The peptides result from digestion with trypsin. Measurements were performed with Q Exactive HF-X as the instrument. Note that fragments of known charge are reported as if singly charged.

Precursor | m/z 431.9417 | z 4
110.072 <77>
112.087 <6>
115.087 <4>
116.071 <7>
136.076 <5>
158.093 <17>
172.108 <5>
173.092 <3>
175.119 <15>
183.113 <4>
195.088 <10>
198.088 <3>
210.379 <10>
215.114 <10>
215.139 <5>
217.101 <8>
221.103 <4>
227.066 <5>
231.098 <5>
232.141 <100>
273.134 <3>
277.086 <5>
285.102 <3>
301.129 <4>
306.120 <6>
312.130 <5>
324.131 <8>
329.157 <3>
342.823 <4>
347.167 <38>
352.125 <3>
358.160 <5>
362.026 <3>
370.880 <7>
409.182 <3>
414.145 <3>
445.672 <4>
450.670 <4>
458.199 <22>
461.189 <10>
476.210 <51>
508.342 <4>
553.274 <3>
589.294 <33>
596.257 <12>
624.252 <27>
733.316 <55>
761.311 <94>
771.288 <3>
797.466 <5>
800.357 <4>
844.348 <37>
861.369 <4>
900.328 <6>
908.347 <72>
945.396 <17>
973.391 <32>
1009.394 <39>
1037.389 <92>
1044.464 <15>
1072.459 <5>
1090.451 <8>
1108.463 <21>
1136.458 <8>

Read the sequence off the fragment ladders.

The precursor is at m/z 431.9417, its charge is 4+, and its neutral mass is 1723.738 Da.

y ions, from the C-terminus, starting at water plus a proton (19.018):
y1 175.119: +156.101 = R
y2 232.141: +57.022 = G
y3 347.167: +115.026 = D
y4 476.210: +129.043 = E
y5 589.294: +113.084 = L/I
Whole peptide (MH+) minus the last y ion: 1135.45 = unidentified residues

b ladder from the N-terminus, baseline proton = 1.007:
b2 195.088: +194.081 = perhaps G + H (order unknown)
b3 324.131: +129.043 = E
b4 461.189: +137.058 = H
b5 624.252: +163.063 = Y
b6 761.311: +137.059 = H
b7 908.347: +147.036 = M(+15.99)
b8 1037.389: +129.042 = E
b9 1136.458: +99.069 = V

Result: [194.081]EHYHM[Oxidation]EVLEDGR, incomplete where a mass is shown. Mass does not tell L from I, so L stands for either.

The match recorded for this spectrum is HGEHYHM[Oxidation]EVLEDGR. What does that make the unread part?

HG weighs 194.080, for the gap of 194.081.
Calculated mass 1723.737 Da; observed 1723.738 Da.

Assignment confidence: 0.95
Not ruled out: HGEHYH[Oxidation]MEVLEDGR, probability 0.05
Peak labels (best match): 110.072 imm(H), 112.087 imm(R-NH3), 136.076 imm(Y), 158.093 y1-NH3, 175.119 y1, 195.088 b2, 215.114 y2-NH3, 231.098 b4^2, 232.141 y2, 273.134 internal HY-CO, 277.086 internal M[Oxidation]E, 285.102 internal HM[Oxidation], 301.129 internal HY, 306.120 b3-H2O, 324.131 b3, 329.157 y3-H2O, 347.167 y3, 358.160 internal LED, 414.145 internal HM[Oxidation]E, 445.672 b7-H2O^2, 458.199 y4-H2O, 461.189 b4, 476.210 y4, 589.294 y5, 596.257 a5, 624.252 b5, 733.316 a6, 761.311 b6, 844.348 b7-CH4SO, 908.347 b7, 973.391 b8-CH4SO, 1009.394 a8, 1037.389 b8, 1072.459 b9-CH4SO, 1108.463 a9, 1136.458 b9